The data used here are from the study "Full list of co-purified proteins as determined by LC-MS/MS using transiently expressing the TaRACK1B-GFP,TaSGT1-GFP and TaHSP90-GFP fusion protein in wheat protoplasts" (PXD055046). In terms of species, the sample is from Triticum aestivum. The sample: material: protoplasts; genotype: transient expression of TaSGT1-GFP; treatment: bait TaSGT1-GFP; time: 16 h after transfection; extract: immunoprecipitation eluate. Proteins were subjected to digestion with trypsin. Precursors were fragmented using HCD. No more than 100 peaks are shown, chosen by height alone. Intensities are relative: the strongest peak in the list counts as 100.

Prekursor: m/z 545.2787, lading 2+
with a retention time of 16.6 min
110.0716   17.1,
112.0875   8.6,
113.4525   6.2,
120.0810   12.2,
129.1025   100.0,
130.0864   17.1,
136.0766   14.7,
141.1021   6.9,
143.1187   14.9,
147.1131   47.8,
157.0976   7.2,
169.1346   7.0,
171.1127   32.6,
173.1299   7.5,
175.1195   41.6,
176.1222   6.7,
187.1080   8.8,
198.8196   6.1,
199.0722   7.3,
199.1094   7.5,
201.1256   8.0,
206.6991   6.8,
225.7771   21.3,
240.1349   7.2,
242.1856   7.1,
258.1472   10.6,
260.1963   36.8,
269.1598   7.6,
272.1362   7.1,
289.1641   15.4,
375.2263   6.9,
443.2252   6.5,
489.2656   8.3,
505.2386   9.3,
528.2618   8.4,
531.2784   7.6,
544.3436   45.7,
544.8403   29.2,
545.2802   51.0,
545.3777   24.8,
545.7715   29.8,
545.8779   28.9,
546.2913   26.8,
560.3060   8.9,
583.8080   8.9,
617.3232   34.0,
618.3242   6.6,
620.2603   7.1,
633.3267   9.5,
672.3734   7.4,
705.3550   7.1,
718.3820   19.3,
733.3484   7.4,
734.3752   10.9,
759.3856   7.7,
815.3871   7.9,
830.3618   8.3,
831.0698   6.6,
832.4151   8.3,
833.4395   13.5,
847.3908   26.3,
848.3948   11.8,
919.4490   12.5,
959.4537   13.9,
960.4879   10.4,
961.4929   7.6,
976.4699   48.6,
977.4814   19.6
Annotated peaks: 129.1025 [y1-H2O], 130.0864 [y1-NH3], 143.1187 [a2], 147.1131 [y1], 171.1127 [b2], 240.1349 [b3-H2O], 242.1856 [y2-H2O], 258.1472 [b3], 260.1963 [y2], 375.2263 [y3], 489.2656 [y4], 545.2802 [precursor²⁺], 560.3060 [y5], 617.3232 [y6], 618.3242 [y6 13C], 718.3820 [y7], 815.3871 [y8-NH3], 830.3618 [b9], 832.4151 [y8], 919.4490 [y9], 959.4537 [y10-NH3], 976.4699 [y10], 977.4814 [y10 13C]
Putative peptide: IGSNTGANDIK
Confidence: 99%
Mods: none
Formula: C44H76N14O18
Theoretical neutral mass: 1088.5462 Da
Intensity explained: 47%
Bonds covered: 10 of 10
Stretches of unproven order: none